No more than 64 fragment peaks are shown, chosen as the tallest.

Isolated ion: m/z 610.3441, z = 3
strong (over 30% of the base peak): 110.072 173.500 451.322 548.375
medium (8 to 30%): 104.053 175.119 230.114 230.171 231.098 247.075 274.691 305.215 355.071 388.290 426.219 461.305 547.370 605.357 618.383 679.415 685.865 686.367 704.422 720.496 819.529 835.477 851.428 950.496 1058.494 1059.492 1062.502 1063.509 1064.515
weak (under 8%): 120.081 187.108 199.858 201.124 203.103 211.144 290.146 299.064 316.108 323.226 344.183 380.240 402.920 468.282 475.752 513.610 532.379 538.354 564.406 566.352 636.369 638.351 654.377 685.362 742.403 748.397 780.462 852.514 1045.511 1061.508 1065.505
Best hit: VK(tmtpro)GDMDVTMPK(tmtpro)
Probability correct: 0.99
PTMs: a TMTpro tag on K2 and a TMTpro tag on K11
Elemental formula: C67[13C]14H139N15[15N]4O23S2
Error: +1.1 ppm
Cleavages seen: 8 of 10
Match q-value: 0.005
Protein: AHNAK nucleoprotein (Ahnak, E9Q616)
Taxon: Mus musculus
Neutral mass: 1828.010 Da
Order not fixed by the main ion series: V1-K2, G3-D4
Peaks accounted for: 451.32 [y1+], 548.38 [y2+], 274.69 [y2++], 679.42 [y3+], 780.46 [y4+], 532.38 [b2+], 704.42 [b4+], 835.48 [b5+], 950.50 [b6+], 475.75 [b6++], 605.36 [int. K(tmtpro)GD], 104.05 [immonium M], 305.22 [tag ion]

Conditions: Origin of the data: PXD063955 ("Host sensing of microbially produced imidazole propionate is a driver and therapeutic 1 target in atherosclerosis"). Sample organism: Mus musculus. The peptides come from proteins digested with trypsin. These are HCD spectra acquired on Orbitrap Fusion.